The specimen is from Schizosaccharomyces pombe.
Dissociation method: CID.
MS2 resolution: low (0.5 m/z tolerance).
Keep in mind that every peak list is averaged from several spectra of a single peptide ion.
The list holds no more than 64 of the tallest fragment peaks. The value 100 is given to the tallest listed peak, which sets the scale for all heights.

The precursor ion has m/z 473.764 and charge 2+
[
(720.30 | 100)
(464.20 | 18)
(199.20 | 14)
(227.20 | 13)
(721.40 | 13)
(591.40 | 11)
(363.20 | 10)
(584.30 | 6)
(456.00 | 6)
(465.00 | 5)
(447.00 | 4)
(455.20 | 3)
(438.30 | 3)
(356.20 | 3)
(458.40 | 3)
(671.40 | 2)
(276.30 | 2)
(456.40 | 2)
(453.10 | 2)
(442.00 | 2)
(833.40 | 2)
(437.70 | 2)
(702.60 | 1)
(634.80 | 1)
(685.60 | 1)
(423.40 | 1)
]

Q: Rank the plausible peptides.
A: LIEDLSTR [secure]

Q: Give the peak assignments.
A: a2 (199.20), b2 (227.20), y2 (276.30), b3 (356.20), y3 (363.20), y4-H2O (458.40), b5 (584.30), y5 (591.40), b6 (671.40), y6 (720.30), y6 M+1 (721.40)

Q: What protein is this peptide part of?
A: Sporulation-specific protein 15 (spo15, Q10411), residues 320 to 327.

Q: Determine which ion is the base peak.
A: The peak at m/z 720.30 is assigned to y6, which represents the last 6 residues (EDLSTR), charge 1+.

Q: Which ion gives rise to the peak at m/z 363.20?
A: m/z 363.20: y3, the last 3 residues (STR), charge 1+.

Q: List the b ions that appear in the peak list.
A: b2, b3, b5 and b6.